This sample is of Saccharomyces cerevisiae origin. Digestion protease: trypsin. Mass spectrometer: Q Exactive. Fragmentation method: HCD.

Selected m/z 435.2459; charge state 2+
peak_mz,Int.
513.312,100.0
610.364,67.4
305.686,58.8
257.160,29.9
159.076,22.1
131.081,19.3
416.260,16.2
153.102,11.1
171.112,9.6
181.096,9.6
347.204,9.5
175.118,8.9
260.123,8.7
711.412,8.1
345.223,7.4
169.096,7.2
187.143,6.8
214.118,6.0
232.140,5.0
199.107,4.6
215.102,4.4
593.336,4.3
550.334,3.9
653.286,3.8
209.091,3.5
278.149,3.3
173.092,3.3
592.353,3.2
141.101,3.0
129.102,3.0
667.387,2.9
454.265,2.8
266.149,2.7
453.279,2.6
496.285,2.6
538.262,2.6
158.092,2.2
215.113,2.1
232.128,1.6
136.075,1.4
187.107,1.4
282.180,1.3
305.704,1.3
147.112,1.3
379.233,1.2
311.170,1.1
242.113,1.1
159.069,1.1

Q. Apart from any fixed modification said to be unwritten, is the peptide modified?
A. No, nothing to report.

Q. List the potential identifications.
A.
1. SATPPAIGR [confident, 99%]

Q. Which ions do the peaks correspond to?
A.
* 513.312 = y5
* 610.364 = y6
* 305.686 = y6 2+
* 257.160 = y5 2+
* 159.076 = b2
* 131.081 = a2
* 416.260 = y4
* 171.112 = int(IG)
* 181.096 = int(TP-H2O)
* 347.204 = y7-H2O 2+
* 175.118 = y1
* 260.123 = b3
* 711.412 = y7
* 345.223 = y3
* 169.096 = int(PA)
* 232.140 = y2
* 199.107 = int(TP)
* 593.336 = y6-NH3
* 173.092 = int(AT)
* 141.101 = int(PA-CO)
* 266.149 = int(PPA)
* 496.285 = y5-NH3
* 158.092 = y1-NH3
* 215.113 = y2-NH3
* 232.128 = a3
* 282.180 = int(PAI)
* 379.233 = int(PPAI)
* 242.113 = b3-H2O

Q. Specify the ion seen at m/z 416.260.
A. m/z 416.260 is labelled y4, which refers to the last 4 residues (AIGR), charge 1+.

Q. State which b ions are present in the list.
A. b2 and b3.